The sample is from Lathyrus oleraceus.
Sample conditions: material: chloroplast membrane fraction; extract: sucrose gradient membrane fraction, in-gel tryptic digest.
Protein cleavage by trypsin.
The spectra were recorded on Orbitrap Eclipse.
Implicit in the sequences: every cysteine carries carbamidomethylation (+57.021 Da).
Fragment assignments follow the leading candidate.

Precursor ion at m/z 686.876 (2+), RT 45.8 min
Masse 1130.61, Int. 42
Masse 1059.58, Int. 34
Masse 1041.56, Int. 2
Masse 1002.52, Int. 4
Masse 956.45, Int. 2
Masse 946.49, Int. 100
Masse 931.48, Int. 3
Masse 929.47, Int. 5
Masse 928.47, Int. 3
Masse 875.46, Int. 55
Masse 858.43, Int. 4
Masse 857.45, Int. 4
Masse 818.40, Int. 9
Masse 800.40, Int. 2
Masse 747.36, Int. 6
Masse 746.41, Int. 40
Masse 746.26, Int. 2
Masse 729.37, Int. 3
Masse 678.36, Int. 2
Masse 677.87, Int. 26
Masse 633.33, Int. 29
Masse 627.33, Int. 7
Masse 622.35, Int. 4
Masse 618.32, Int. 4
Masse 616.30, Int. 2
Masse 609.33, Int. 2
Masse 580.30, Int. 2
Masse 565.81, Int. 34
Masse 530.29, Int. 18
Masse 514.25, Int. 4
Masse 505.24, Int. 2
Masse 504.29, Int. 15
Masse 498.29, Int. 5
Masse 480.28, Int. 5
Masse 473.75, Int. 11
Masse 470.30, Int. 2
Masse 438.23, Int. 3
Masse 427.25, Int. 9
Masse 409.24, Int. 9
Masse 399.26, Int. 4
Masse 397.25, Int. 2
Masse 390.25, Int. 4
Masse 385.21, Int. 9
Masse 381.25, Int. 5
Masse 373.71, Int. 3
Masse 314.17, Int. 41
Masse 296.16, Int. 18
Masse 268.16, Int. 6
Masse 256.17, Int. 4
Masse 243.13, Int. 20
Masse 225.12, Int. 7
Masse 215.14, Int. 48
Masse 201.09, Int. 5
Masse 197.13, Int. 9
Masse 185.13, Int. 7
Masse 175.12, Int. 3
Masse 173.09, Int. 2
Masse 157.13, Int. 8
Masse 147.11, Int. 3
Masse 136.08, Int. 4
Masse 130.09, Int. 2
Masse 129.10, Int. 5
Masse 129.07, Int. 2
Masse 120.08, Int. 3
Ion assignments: 129.10 = y1-H2O, 130.09 = y1-NH3, 147.11 = y1, 157.13 = int IA-CO, 173.09 = int AE-CO, 185.13 = int IA, 201.09 = int AE, 215.14 = a2, 225.12 = b2-H2O, 243.13 = b2, 256.17 = int ALA, 296.16 = b3-H2O, 314.17 = b3, 373.71 = y6²⁺, 385.21 = int ALAE, 390.25 = y3, 399.26 = a4, 409.24 = b4-H2O, 427.25 = b4, 438.23 = y7²⁺, 470.30 = a5, 473.75 = y8²⁺, 480.28 = b5-H2O, 498.29 = b5, 504.29 = y4, 530.29 = y9²⁺, 565.81 = y10²⁺, 609.33 = b6-H2O, 616.30 = y5-NH3, 622.35 = y11²⁺, 627.33 = b6, 633.33 = y5, 677.87 = parent-H2O²⁺, 678.36 = parent-NH3²⁺, 746.41 = y6, 857.45 = y7-H2O, 858.43 = y7-NH3, 875.46 = y7, 929.47 = y8-NH3, 946.49 = y8, 1041.56 = y9-H2O, 1059.58 = y9, 1130.61 = y10
Best hit: EIALAEIENSRK (99%)
Modifications: none | Chemical formula: C58H101N17O21 | Backbone bonds with an ion: 10 of 11 | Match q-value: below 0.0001 | Protein: Plastid division protein PDV2 (KIW84_075564, A0A9D4VVP6) | Protein positions: 78-89 | Organism: Pisum sativum | Neutral mass: 1371.737 Da